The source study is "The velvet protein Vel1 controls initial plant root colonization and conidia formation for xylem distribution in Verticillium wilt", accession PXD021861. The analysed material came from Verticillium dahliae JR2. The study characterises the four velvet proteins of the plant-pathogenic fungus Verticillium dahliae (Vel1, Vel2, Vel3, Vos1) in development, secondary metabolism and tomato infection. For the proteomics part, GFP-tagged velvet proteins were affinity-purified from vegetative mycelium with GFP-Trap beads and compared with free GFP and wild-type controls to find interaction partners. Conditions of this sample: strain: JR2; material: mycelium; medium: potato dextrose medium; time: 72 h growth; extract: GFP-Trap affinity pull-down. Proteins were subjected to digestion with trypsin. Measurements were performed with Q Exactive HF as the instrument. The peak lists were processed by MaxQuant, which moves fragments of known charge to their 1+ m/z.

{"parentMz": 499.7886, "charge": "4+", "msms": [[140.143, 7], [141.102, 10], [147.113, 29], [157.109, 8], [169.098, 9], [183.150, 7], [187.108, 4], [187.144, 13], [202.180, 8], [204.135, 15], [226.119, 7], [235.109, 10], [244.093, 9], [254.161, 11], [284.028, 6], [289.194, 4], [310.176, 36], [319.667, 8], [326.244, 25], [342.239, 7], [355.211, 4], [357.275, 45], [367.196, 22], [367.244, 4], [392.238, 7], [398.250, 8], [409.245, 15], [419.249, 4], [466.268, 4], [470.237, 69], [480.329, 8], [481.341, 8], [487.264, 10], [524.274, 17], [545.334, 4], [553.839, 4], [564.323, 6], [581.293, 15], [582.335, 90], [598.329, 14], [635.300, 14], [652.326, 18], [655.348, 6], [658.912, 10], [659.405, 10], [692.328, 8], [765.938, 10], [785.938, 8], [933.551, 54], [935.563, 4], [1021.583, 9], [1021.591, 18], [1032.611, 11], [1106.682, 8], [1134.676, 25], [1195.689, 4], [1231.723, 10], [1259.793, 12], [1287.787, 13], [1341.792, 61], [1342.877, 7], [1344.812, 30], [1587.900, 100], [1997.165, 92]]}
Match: RPTDK[Carbamidomethyl]PLRLPLQDVYK, leaning, 80%
Annotation: 147.11 [y1] | 244.09 [internal QD] | 254.16 [b2] | 310.18 [y2] | 319.67 [b5-NH3²⁺] | 355.21 [b3] | 367.24 [internal PLR] | 409.25 [y3] | 470.24 [b4] | 480.33 [internal PLRL] | 524.27 [y4] | 635.30 [y5-NH3] | 652.33 [y5] | 655.35 [b5] | 785.94 [b13-NH3²⁺] | 1021.59 [b8] | 1106.68 [a9] | 1134.68 [b9] | 1231.72 [b10] | 1341.79 [y11] | 1344.81 [b11] | 1587.90 [b13]